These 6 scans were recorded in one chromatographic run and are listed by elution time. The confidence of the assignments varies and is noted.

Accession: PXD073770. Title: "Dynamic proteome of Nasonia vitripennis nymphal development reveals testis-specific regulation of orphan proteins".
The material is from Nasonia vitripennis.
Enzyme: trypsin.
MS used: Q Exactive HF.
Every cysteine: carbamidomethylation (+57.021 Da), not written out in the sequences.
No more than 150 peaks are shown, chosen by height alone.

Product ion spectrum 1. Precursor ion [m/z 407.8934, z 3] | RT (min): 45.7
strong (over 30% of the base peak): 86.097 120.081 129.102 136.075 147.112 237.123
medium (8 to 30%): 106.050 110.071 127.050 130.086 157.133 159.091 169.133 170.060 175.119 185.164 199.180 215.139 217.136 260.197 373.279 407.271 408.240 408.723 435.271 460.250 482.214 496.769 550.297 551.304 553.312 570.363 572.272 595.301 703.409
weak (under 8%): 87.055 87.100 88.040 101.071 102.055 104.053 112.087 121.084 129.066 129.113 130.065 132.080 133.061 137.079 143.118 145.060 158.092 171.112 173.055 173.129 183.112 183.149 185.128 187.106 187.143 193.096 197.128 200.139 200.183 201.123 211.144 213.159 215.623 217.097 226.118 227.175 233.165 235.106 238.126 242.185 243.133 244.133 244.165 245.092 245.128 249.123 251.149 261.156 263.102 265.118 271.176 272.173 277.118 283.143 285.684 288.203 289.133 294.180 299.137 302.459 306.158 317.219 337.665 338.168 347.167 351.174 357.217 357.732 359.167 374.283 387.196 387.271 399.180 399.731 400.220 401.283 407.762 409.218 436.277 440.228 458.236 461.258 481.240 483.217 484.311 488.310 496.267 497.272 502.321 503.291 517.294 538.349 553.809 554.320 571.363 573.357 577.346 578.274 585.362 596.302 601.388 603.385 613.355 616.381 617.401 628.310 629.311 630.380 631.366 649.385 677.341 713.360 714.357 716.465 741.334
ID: SRDVNFELIK as its M+1 isotope, near certain
PTMs: none
Bonds covered: 7 of 9
Measured neutral mass: 1220.658 Da (M+1 peak)
Stretches of unproven order: S1-D3
Ion assignments: 147.112 (y1), 260.197 (y2), 373.279 (y3), 187.143 (y3^2), 502.321 (y4), 649.385 (y5), 359.167 (b3), 458.236 (b4), 572.272 (b5), 481.240 (b8^2), 129.102 (y1-H2O), 130.086 (y1-NH3), 242.185 (y2-H2O), 484.311 (y4-H2O), 440.228 (b4-H2O), 351.174 (b6-H2O^2), 86.097 (imm L/I), 87.055 (imm N), 88.040 (imm D), 102.055 (imm E), 112.087 (imm R-NH3), 120.081 (imm F), 129.113 (imm R), 87.100 (imm L/I 13C), 121.084 (imm F 13C), 374.283 (y3 13C)

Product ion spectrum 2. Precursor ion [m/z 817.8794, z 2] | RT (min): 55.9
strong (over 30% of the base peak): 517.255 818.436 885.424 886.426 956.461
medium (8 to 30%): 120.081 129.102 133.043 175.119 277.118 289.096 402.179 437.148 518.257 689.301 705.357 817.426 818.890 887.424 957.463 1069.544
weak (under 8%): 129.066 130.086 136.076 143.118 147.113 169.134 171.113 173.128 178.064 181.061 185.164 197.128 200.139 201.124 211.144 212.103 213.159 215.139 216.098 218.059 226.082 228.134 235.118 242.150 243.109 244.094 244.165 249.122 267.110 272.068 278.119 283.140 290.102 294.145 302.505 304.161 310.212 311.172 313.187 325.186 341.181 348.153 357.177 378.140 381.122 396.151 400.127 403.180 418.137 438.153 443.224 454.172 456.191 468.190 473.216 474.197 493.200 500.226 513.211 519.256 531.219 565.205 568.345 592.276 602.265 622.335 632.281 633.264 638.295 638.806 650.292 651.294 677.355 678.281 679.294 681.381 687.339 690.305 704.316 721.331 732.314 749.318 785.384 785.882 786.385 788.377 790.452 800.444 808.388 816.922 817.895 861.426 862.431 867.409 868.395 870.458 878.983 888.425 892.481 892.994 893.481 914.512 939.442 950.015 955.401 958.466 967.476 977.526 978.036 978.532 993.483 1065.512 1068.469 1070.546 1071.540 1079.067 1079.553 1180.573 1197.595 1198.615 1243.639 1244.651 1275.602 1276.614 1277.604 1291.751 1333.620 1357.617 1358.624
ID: FECQLAPVGDPNMR as its M+1 isotope, near certain
PTMs: only the fixed ones
Bonds covered: 10 of 13
Measured neutral mass: 1633.744 Da (M+1 peak)
Stretches of unproven order: F1-E2, P11-M13
Ion assignments: 175.119 (y1), 517.255 (y4), 632.281 (y5), 689.301 (y6), 788.377 (y7), 885.424 (y8), 956.461 (y9), 1069.544 (y10), 1197.595 (y11), 1357.617 (y12), 277.118 (b2), 437.148 (b3), 565.205 (b4), 678.281 (b5), 749.318 (b6), 500.226 (y4-NH3), 867.409 (y8-H2O), 868.395 (y8-NH3), 939.442 (y9-NH3), 1180.573 (y11-NH3), 249.122 (a2), 650.292 (a5), 721.331 (a6), 169.134 (int(PV-CO)), 197.128 (int(PV)), 212.103 (int(PN)), 242.150 (int(QL)), 289.096 (int(CQ)), 313.187 (int(QLA)), 325.186 (int(APVG)), 400.127 (int(ECQ-H2O)), 402.179 (int(CQL)), 418.137 (int(ECQ)), 473.216 (int(CQLA)), 531.219 (int(ECQL)), 120.081 (imm F), 133.043 (imm C(cam)), 278.119 (b2 13C), 290.102 (int(CQ) 13C), 403.180 (int(CQL) 13C), 438.153 (b3 13C), 518.257 (y4 13C), 519.256 (y4 13C2), 651.294 (a5 13C), 690.305 (y6 13C), 886.426 (y8 13C), 887.424 (y8 13C2), 888.425 (y8 13C3), 957.463 (y9 13C), 958.466 (y9 13C2), 1070.546 (y10 13C), 1071.540 (y10 13C2), 1358.624 (y12 13C)

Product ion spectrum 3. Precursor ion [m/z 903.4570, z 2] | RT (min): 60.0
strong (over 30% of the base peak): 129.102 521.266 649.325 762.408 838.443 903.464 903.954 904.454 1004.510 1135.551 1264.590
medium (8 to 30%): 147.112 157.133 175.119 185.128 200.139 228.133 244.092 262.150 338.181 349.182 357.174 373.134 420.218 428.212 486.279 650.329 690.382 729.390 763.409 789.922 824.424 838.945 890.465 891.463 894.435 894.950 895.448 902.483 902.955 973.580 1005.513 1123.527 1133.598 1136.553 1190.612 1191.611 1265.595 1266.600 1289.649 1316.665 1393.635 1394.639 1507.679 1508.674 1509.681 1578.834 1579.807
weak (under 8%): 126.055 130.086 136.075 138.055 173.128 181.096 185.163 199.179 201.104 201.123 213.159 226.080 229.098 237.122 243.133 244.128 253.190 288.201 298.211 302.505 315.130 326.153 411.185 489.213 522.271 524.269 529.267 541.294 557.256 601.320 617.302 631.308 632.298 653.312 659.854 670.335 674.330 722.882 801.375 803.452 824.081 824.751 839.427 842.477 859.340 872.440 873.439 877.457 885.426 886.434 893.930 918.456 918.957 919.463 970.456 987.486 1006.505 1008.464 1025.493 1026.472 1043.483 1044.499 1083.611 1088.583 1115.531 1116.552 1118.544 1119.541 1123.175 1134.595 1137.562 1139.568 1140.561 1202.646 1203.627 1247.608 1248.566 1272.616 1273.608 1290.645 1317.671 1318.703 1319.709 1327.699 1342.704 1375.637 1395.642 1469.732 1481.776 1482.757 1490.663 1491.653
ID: ALINEEMNQIQTASSR as its M+1 isotope, very likely
PTMs: none
Bonds covered: 14 of 15
Measured neutral mass: 1804.899 Da (M+1 peak)
Stretches of unproven order: A1-L2
Ion assignments: 175.119 (y1), 262.150 (y2), 349.182 (y3), 420.218 (y4), 521.266 (y5), 649.325 (y6), 762.408 (y7), 890.465 (y8), 1004.510 (y9), 1135.551 (y10), 1264.590 (y11), 1393.635 (y12), 1507.679 (y13), 185.128 (b2), 298.211 (b3), 541.294 (b5), 670.335 (b6), 801.375 (b7), 1043.483 (b9), 631.308 (y6-H2O), 632.298 (y6-NH3), 987.486 (y9-NH3), 1490.663 (y13-NH3), 524.269 (b5-NH3), 653.312 (b6-NH3), 157.133 (a2), 893.930 (precursor-H2O^2), 894.435 (precursor-NH3^2), 200.139 (int(IN-CO)), 226.080 (int(NE-H2O)), 228.133 (int(IN)), 244.092 (int(NE)), 357.174 (int(INE)), 373.134 (int(NEE)), 522.271 (y5 13C), 650.329 (y6 13C), 763.409 (y7 13C), 891.463 (y8 13C), 1005.513 (y9 13C), 1136.553 (y10 13C), 1137.562 (y10 13C2), 1265.595 (y11 13C), 1266.600 (y11 13C2), 1394.639 (y12 13C), 1395.642 (y12 13C2), 1508.674 (y13 13C), 1509.681 (y13 13C2)

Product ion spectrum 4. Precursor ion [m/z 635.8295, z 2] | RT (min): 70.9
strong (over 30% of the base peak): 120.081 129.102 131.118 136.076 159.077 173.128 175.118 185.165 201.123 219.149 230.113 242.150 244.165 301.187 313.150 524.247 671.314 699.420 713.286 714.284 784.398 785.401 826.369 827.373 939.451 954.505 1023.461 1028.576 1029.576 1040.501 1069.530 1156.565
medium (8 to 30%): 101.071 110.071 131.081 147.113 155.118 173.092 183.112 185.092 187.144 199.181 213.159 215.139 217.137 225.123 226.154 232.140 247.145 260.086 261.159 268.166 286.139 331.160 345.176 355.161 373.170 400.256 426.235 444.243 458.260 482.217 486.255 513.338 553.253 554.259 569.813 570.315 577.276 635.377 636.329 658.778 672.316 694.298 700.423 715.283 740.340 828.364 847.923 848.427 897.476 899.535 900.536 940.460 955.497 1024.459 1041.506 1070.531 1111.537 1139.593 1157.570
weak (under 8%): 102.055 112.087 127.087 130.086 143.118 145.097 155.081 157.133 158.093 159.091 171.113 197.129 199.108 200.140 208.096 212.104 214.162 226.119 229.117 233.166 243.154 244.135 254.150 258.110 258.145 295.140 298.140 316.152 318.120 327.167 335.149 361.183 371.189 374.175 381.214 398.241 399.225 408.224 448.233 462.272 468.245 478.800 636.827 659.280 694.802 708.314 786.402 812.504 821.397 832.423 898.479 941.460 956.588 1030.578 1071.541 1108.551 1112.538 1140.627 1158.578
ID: ISDGLLFYEGR as its M+1 isotope, near certain
PTMs: none
Bonds covered: 10 of 10
Measured neutral mass: 1269.644 Da (M+1 peak)
Stretches of unproven order: none
Ion assignments: 175.118 (y1), 232.140 (y2), 361.183 (y3), 524.247 (y4), 671.314 (y5), 784.398 (y6), 897.476 (y7), 954.505 (y8), 1069.530 (y9), 1156.565 (y10), 201.123 (b2), 316.152 (b3), 373.170 (b4), 486.255 (b5), 158.093 (y1-NH3), 183.112 (b2-H2O), 298.140 (b3-H2O), 355.161 (b4-H2O), 468.245 (b5-H2O), 173.128 (a2), 345.176 (a4), 458.260 (a5), 260.086 (int(SDG)), 286.139 (int(DGL)), 399.225 (int(DGLL)), 102.055 (imm E), 112.087 (imm R-NH3), 120.081 (imm F), 136.076 (imm Y), 374.175 (b4 13C), 672.316 (y5 13C), 785.401 (y6 13C), 786.402 (y6 13C2), 898.479 (y7 13C), 1070.531 (y9 13C), 1071.541 (y9 13C2), 1157.570 (y10 13C), 1158.578 (y10 13C2)

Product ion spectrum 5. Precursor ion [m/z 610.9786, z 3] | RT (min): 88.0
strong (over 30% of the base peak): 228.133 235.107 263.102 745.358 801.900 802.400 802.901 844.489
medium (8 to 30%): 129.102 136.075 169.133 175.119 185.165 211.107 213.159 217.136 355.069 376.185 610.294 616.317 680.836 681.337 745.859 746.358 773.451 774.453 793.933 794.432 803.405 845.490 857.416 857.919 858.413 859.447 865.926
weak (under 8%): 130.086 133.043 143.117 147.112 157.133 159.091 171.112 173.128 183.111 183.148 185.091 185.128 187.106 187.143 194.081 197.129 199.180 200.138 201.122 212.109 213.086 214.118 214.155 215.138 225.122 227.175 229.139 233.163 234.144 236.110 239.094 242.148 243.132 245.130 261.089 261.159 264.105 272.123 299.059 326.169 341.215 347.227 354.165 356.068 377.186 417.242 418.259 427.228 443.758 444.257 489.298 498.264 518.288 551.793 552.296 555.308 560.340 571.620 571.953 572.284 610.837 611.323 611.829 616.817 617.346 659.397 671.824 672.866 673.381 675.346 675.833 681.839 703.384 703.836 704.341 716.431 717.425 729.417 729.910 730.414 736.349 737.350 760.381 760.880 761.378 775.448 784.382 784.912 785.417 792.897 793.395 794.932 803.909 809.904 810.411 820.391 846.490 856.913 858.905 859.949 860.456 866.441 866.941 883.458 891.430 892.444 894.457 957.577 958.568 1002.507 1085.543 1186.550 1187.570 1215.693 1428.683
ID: VQLEEESEARLELER as its M+1 isotope, near certain
PTMs: none
Bonds covered: 9 of 14
Measured neutral mass: 1829.914 Da (M+1 peak)
Stretches of unproven order: S7-E8, A9-E12, L13-E14
Ion assignments: 175.119 (y1), 417.242 (y3), 443.758 (y7^2), 551.793 (y9^2), 616.317 (y10^2), 680.836 (y11^2), 745.358 (y12^2), 801.900 (y13^2), 865.926 (y14^2), 228.133 (b2), 341.215 (b3), 1085.543 (y9-NH3), 671.824 (y11-H2O^2), 736.349 (y12-H2O^2), 792.897 (y13-H2O^2), 793.395 (y13-NH3^2), 856.913 (y14-H2O^2), 857.416 (y14-NH3^2), 211.107 (b2-NH3), 200.138 (a2), 212.109 (b2-NH3 13C), 229.139 (b2 13C), 444.257 (y7^2 13C), 552.296 (y9^2 13C), 616.817 (y10^2 13C), 681.337 (y11^2 13C), 681.839 (y11^2 13C2), 745.859 (y12^2 13C), 746.358 (y12^2 13C2), 802.400 (y13^2 13C), 802.901 (y13^2 13C2), 803.405 (y13^2 13C3), 857.919 (y14-NH3^2 13C), 858.413 (y14-NH3^2 13C2)

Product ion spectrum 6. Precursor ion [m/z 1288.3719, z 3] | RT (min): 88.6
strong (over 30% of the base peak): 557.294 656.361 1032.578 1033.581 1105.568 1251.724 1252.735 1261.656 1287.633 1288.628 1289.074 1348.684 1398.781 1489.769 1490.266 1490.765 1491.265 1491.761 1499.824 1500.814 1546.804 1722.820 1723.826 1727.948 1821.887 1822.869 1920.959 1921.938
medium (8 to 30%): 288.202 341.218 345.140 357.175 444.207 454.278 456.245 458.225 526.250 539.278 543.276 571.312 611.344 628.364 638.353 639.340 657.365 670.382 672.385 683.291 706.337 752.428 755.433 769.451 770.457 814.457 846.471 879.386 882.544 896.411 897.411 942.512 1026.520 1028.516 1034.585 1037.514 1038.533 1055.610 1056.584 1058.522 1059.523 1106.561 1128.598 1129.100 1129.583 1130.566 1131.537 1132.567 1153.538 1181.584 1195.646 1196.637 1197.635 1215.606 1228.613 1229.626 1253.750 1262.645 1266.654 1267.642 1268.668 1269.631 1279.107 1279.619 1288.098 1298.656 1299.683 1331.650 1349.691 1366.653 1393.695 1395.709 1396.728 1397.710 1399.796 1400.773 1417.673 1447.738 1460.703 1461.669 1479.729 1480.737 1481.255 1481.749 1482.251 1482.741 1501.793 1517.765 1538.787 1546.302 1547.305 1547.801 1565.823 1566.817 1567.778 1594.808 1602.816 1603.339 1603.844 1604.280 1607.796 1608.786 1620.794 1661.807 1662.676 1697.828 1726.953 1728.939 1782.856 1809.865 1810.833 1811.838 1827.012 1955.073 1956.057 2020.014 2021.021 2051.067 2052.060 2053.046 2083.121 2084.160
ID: VVTENIILPNDNELNVQEVNLTFPVLQAAAFHLGK as its M+3 isotope, likely; alternatively VVTENIILPNDN(+0.98)ELNVQEVNLTFPVLQAAAFHLGK as its M+2 isotope, long shot
Deamidation and a 13C precursor both add about 1 Da.
Measured neutral mass: 3862.094 Da (M+3 peak)
Ion assignments for the leading candidate: 454.278 (y4), 672.385 (y6), 814.457 (y8), 942.512 (y9), 1055.610 (y10), 1251.724 (y12), 1398.781 (y13), 1499.824 (y14), 1726.953 (y16), 1955.073 (y18), 2083.121 (y19), 1489.769 (y27^2), 1546.302 (y28^2), 543.276 (b5), 656.361 (b6), 769.451 (b7), 882.544 (b8), 526.250 (b5-NH3), 638.353 (b6-H2O), 639.340 (b6-NH3), 752.428 (b7-NH3), 1546.804 (b14-H2O), 1661.807 (b15-NH3), 628.364 (a6), 341.218 (int(NII)), 345.140 (int(TEN)), 357.175 (int(ENI)), 444.207 (int(VTEN)), 456.245 (int(ELNV)), 458.225 (int(TENI)), 657.365 (b6 13C), 770.457 (b7 13C), 1252.735 (y12 13C), 1399.796 (y13 13C), 1490.266 (y27^2 13C), 1490.765 (y27^2 13C2), 1491.265 (y27^2 13C3), 1547.801 (b14-H2O 13C), 1727.948 (y16 13C), 1728.939 (y16 13C2)